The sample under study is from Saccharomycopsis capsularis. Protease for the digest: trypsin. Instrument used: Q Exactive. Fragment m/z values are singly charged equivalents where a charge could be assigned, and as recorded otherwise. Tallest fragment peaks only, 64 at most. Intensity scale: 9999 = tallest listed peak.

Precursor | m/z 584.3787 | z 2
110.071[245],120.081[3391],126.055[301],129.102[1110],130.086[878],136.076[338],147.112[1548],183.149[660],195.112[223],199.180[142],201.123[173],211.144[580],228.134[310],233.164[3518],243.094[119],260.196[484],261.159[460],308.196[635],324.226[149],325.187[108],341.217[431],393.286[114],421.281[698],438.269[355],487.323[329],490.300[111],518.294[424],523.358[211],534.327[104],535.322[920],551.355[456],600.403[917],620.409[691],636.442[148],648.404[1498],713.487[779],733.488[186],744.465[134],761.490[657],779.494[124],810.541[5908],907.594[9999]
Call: FIPPLINLLK
Probability: 0.99
Modifications: none
Theoretical neutral mass: 1166.7427 Da
Error: +0.1 ppm
Cleavages seen: 7 of 9
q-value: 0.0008
Source protein: V-type proton ATPase subunit H (DASC09_052180, A0AAV5QSK7)
Precursor neutral mass: 1166.743 Da
Order not shown by the fragments: F1-I2, N7-L8
What each peak is: 120.08 (imm(F)), 129.10 (y1-H2O), 130.09 (y1-NH3), 147.11 (y1), 183.15 (internal IP-CO), 195.11 (internal PP), 211.14 (internal IP), 228.13 (internal IN), 233.16 (a2), 260.20 (y2), 261.16 (b2), 308.20 (internal IPP), 324.23 (internal PLI), 341.22 (internal LIN), 421.28 (internal IPPL), 438.27 (internal PLIN), 487.32 (y4), 535.32 (internal PPLIN), 551.36 (internal PLINL), 600.40 (y5), 648.40 (internal PPLINL), 713.49 (y6), 810.54 (y7), 907.59 (y8)